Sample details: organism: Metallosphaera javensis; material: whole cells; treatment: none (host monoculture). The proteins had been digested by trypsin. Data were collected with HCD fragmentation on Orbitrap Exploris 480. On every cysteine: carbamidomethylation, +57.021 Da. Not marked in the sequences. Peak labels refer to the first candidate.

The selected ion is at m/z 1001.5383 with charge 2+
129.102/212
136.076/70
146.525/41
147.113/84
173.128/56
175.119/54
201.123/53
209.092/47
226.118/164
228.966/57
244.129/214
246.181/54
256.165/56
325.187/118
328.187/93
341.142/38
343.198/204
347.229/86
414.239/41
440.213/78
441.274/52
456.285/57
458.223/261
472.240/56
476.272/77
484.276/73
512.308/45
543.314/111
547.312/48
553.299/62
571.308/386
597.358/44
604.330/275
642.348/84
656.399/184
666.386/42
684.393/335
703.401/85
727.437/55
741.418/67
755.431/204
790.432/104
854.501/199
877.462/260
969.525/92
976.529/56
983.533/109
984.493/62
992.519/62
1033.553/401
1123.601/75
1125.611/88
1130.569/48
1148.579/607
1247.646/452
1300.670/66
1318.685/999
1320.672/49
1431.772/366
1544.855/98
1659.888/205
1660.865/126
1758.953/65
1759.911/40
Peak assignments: y14 at 1318.69; y12 at 1148.58; y13 at 1247.65; y11 at 1033.55; b5 at 571.31; y15 at 1431.77; b6 at 684.39; y6 at 604.33; b4 at 458.22; y9 at 877.46; b2 at 244.13; y1-18 at 129.10; y17 at 1659.89; b3 at 343.20; b7 at 755.43; b8 at 854.50; a6 at 656.40; b2-18 at 226.12; b3-18 at 325.19; a5 at 543.31; y8 at 790.43; y16 at 1544.86; int VDL at 328.19; b9 at 969.53; b11 at 1125.61; y3 at 347.23; y7 at 703.40; y1 at 147.11; b4-18 at 440.21; y4 at 476.27; y14-18 at 1300.67; y18 at 1758.95; b5-18 at 553.30; int KVDL at 456.29; y10 at 976.53; int TV-28 at 173.13; a7 at 727.44; y2 at 246.18; int TV at 201.12; int VDLI at 441.27; y5 at 547.31; y12-18 at 1130.57; b6-18 at 666.39
Interpretation: DKVDLIAVDGVSSVGAETVK [firm]
Molecular formula: C86H148N22O32
Mass error: -0.5 ppm
Intensity explained: 86%
Bonds covered: 18 of 19
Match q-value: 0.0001
Observed mass: 2001.062 Da
Order not fixed by the main ion series: D1-K2